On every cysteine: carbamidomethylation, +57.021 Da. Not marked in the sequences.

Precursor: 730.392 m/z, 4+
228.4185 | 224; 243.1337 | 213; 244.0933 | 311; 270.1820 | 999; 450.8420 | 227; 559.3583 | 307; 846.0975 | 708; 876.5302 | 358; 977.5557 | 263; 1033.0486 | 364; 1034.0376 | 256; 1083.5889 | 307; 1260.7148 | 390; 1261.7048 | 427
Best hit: LGVLENEVTTCDKAKPWTFGISALIR
Assignment confidence: 60%
Explained peaks: y5 at 559.3583, y8 at 876.5302, y11 at 1260.7148, y18++ at 1033.0486, y22+++ at 846.0975, b3 at 270.1820, internal LE at 243.1337, internal EN at 244.0933

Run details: The sample was prepared from Caulobacter vibrioides. Formaldehyde-crosslinked cells grown in M2G with xylose were lysed (French press, Triton X-100), anti-FLAG magnetic bead pull-down, on-bead trypsin digestion, C18 cleanup, LC-MS/MS on Q Exactive Plus. Digestion enzyme: trypsin. The fragmentation method was HCD, and the measurements were made on Q Exactive Plus.